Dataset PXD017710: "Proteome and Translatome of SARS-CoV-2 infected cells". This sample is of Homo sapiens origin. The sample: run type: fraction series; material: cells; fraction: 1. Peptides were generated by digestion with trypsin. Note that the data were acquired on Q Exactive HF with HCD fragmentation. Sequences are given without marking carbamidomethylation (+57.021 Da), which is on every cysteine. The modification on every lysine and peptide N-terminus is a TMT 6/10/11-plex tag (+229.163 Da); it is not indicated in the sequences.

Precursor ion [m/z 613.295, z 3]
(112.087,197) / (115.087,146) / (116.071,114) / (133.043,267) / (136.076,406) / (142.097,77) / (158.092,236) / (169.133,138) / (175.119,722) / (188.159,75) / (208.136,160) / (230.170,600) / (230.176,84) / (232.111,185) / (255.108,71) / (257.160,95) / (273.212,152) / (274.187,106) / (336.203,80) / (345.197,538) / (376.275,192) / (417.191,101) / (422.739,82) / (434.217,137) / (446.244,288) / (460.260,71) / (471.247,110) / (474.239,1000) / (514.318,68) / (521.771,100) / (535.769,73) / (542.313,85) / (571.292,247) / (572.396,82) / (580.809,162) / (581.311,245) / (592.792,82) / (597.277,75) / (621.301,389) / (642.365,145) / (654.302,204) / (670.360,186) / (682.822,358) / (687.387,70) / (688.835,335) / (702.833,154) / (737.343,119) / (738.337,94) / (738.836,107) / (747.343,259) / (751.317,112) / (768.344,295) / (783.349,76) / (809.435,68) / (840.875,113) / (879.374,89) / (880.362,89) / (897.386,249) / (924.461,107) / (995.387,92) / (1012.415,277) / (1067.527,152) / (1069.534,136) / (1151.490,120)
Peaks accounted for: 175.119 (y1 +R), 274.187 (y2 +V), 434.217 (y3 +C), 597.277 (y4 +Y), 654.302 (y5 +G), 768.344 (y6 +N), 897.386 (y7 +E), 1012.415 (y8 +D), 682.822 (y11++ +PVR), 747.343 (y12++ +E), 345.197 (b1 +D), 474.239 (b2 +E), 571.292 (b3 +P), 670.360 (b4 +V), 471.247 (b6++ +RD), 535.769 (b7++ +E), 592.792 (b8++ +N), 621.301 (b9++ +G), 702.833 (b10++ +Y), 158.092 (y1-NH3), 257.160 (y2-NH3), 417.191 (y3-NH3), 751.317 (y6-NH3), 879.374 (y7-H2O), 880.362 (y7-NH3), 995.387 (y8-NH3), 1151.490 (y9-NH3), 738.337 (y12-H2O++), 738.836 (y12-NH3++), 809.435 (b5-NH3), 924.461 (b6-NH3), 446.244 (a2), 642.365 (a4), 112.087 (Imm-R-NH3), 133.043 (Imm-C(cam)), 136.076 (Imm-Y), 230.170 (intact tag)
Putative peptide: DEPVRDENGYCVR
Confidence in the match: 0.99
Modified residues: only the fixed ones
Chemical formula: C73[13C]4H121N22[15N]O27S
Monoisotopic mass: 1836.8628 Da
Explained intensity: 72%
Backbone bonds with an ion: 12 of 12
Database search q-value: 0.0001
Organism: Homo sapiens
Residues whose order the peaks leave open: none